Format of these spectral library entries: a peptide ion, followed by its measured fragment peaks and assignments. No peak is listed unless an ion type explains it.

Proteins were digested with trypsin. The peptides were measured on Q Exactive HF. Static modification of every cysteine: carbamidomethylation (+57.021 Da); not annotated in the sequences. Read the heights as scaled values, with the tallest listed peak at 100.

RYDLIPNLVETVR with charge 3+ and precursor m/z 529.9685
[
* [175.118:8] y1
* [212.102:41] internal PN
* [325.185:8] internal IPN
* [375.232:13] y3
* [435.196:51] b3
* [464.264:20] y8 2+
* [504.275:79] y4
* [548.279:86] b4
* [603.343:60] y5
* [633.368:28] a5
* [661.364:100] b5
* [716.425:29] y6
* [830.468:18] y7
* [872.457:34] b7
* [927.520:30] y8
]
Est. probability: 0.99